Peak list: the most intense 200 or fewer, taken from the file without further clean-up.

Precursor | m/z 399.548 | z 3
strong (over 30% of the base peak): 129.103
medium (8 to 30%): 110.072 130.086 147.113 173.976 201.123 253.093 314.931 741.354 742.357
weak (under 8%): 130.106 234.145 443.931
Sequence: KKFVSWNC(+57.02)K 0.90
PTMs: carbamidomethylation on C8
Intensity explained: 53%
Bond coverage: 2 of 8
Source protein: Monocarboxylate transporter 5 (Slc16a4, Q8R0M8)
Order not shown by the fragments: F3-C8
Explained peaks:
| m/z | ion |
|---|---|
| 147.11 | y1 |
| 129.10 | b2(2+) |
| 130.09 | y1-NH3 |

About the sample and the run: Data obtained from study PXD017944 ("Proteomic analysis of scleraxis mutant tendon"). Sample: Mus musculus. Peptides were generated by digestion with trypsin. Instrument used: Q Exactive.